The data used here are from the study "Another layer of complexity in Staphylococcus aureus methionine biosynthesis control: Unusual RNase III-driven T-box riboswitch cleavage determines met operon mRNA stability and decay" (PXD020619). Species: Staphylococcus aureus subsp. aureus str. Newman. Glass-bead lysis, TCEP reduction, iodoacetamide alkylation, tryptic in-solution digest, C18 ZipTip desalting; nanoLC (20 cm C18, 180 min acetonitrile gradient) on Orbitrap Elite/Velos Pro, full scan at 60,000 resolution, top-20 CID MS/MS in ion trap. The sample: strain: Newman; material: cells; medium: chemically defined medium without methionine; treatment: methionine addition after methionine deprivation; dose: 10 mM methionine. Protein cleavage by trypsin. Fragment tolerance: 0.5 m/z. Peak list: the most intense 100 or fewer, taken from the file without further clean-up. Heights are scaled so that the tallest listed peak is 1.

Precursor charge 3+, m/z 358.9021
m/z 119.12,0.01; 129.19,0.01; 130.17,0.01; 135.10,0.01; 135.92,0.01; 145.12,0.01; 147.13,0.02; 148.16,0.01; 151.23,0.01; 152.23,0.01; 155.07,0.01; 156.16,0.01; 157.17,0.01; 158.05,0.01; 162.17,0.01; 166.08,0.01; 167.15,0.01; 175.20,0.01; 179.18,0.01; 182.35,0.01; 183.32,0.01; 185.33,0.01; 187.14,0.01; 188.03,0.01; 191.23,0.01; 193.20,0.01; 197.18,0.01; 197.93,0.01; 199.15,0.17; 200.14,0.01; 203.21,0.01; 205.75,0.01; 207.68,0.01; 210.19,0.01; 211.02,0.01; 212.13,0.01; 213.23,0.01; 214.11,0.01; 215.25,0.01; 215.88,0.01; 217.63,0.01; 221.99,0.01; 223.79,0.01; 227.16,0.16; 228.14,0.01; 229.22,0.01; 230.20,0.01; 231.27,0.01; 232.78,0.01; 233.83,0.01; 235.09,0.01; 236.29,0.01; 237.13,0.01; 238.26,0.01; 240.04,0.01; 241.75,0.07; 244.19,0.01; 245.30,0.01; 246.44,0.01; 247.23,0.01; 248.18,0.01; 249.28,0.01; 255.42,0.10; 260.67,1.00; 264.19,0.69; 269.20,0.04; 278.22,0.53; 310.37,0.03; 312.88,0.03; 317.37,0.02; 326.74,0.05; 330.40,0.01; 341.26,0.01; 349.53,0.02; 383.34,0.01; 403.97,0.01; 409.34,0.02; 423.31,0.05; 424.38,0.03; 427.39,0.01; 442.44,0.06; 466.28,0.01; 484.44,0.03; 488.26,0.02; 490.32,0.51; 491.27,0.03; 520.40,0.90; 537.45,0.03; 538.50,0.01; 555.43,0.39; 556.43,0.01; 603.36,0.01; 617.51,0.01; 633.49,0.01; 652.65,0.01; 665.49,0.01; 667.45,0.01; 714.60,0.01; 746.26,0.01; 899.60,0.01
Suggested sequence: VKTLLPLYK
Confidence in the match: 0.99
Runners-up: nothing close
Modifications: none
Chemical formula: C53H91N11O12
Monoisotopic mass: 1073.6849 Da
Precursor error: -0.4 ppm
Matched intensity: 59%
Cleavages seen: 5 of 8
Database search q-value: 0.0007
Protein's organism: Staphylococcus aureus
Measured neutral mass: 1073.684 Da
Order not shown by the fragments: K2-L4, Y8-K9
Peak assignments: 260.67 = y4²⁺, 269.20 = b5-H2O²⁺, 278.22 = b5²⁺, 310.37 = y2, 326.74 = b6²⁺, 423.31 = y3, 442.44 = b4, 488.26 = y8²⁺, 520.40 = y4, 537.45 = b5-H2O, 538.50 = b5-H2O+i, 555.43 = b5, 556.43 = b5+i